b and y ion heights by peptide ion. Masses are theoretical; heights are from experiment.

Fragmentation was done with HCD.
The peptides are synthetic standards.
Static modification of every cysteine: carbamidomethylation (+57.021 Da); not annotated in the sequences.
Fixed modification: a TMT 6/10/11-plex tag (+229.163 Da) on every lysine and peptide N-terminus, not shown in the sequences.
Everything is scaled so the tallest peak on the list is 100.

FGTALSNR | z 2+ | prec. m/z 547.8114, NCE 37
175.119 96 y1
289.162 8 y2
376.194 8 y3
377.239 23 b1
434.260 12 b2
489.278 8 y4
535.308 31 b3
560.315 12 y5
606.345 100 b4
661.363 8 y6
718.384 50 y7
719.429 58 b5
806.461 27 b6
920.504 27 b7

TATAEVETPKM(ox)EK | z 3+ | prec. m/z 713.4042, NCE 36
331.218 38 b1
376.276 37 y1
402.255 31 b2
503.303 31 b3
505.318 17 y2
553.836 35 y5²⁺
574.340 28 b4
604.360 26 y6²⁺
652.354 9 y3
668.881 8 y7²⁺
703.382 100 b5
718.415 9 y8²⁺
743.930 31 b10²⁺
782.936 4 y9²⁺
802.451 45 b6
818.455 7 y10²⁺
868.979 10 y11²⁺
881.969 6 b12²⁺
904.497 13 y12²⁺
931.493 70 b7
1032.541 44 b8
1106.664 11 y5
1207.712 6 y6
1762.930 7 b12

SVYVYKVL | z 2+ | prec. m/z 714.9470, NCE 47
231.170 17 y2
317.202 100 b1
416.271 86 b2
579.334 98 b3
588.428 13 y3
599.865 3 b6²⁺
678.402 41 b4
751.492 12 y4
841.466 11 b5
850.560 2 y5
1013.623 3 y6

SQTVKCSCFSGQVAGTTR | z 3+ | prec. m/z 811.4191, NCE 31
175.119 37 y1
317.202 17 b1
434.236 9 y4
445.261 10 b2
501.821 21 b5²⁺
505.273 9 y5
546.308 10 b3
581.836 19 b6²⁺
604.341 8 y6
625.352 33 b7²⁺
705.368 27 b8²⁺
778.902 96 b9²⁺
789.421 100 y8
822.418 26 b10²⁺
850.929 11 b11²⁺
876.453 25 y9
894.440 15 y14²⁺
914.958 40 b12²⁺
964.492 28 b13²⁺
994.498 25 y16²⁺
1000.011 30 b14²⁺
1023.522 22 y10
1028.521 19 b15²⁺
1058.527 22 y17²⁺
1079.045 14 b16²⁺
1129.569 30 b17²⁺
1270.584 15 y12
1430.615 18 y13

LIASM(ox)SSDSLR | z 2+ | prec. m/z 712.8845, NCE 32
175.119 46 y1
288.203 7 y2
343.254 76 b1
375.235 100 y3
456.338 50 b2
490.262 4 y4
527.375 32 b3
577.294 9 y5
614.407 17 b4
664.326 12 y6
761.443 6 b5
811.361 2 y7
848.475 4 b6
898.393 6 y8
935.507 4 b7
969.431 14 y9
1050.534 20 b8
1082.515 16 y10
1137.566 7 b9
1250.650 6 b10

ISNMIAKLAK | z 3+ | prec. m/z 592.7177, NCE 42
343.254 86 b1
376.276 85 y1
430.286 32 b2
447.313 100 y2
459.331 25 y4²⁺
494.850 37 y5²⁺
544.329 66 b3
551.392 28 y6²⁺
560.397 77 y3
608.878 56 b7²⁺
616.912 18 y7²⁺
665.420 32 b8²⁺
673.933 17 y8²⁺
675.370 72 b4
700.939 19 b9²⁺
717.449 78 y9²⁺
788.454 43 b5
859.491 26 b6
917.655 13 y4
988.692 23 y5
1101.776 7 y6

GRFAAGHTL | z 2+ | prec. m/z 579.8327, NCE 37
132.102 4 y1
233.150 18 y2
287.192 2 b1
366.721 2 b5²⁺
370.208 7 y3
395.232 21 b6²⁺
427.230 2 y4
443.293 5 b2
463.762 100 b7²⁺
498.267 2 y5
514.285 27 b8²⁺
590.361 2 b3
661.398 2 b4
732.435 8 b5
789.457 29 b6
926.516 8 b7

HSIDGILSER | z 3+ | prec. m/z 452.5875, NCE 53
175.119 70 y1
184.118 29 b1²⁺
227.634 8 b2²⁺
304.162 5 y2
367.229 100 b1
391.194 23 y3
454.261 43 b2
504.278 17 y4
567.345 3 b3
674.383 6 y6
682.372 2 b4
739.394 1 b5
789.410 1 y7